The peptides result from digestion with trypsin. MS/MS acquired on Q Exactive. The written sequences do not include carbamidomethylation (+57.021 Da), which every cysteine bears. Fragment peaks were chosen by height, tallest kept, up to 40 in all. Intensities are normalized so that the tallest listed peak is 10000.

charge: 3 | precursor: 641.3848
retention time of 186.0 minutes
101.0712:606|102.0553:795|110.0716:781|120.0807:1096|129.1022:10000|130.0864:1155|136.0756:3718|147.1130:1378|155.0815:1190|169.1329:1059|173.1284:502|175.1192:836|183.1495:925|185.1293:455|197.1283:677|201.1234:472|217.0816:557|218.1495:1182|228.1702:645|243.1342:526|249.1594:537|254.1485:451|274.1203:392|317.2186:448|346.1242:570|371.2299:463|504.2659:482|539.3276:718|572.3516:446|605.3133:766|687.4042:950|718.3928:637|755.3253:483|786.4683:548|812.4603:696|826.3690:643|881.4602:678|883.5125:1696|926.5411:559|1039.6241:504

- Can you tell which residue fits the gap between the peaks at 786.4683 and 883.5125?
  The peaks are 97.0442 apart, matching proline (P) with residue mass 97.0528.

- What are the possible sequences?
  - KVSNIRDLLPVLEQVAK (prob. 99%)

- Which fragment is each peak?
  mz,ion
147.11,y1+
218.15,y2+
317.22,y3+
687.40,y6+
786.47,y7+
883.51,y8+
228.17,b2+
926.54,b8+
1039.62,b9+
129.10,y1-H2O+
130.09,y1-NH3+
201.12,y2-NH3+
101.07,imm. Q
102.06,imm. E

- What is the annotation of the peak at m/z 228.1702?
  m/z 228.1702 is labelled b2+, which refers to the first 2 residues (KV), charge 1+.

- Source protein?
  Chaperonin GroEL (groEL, Q7WNS4), residues 226 to 242.

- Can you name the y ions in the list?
  y1, y2, y3, y6, y7 and y8.

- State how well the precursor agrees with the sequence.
  Computed m/z 641.3860, giving -1.8 ppm error.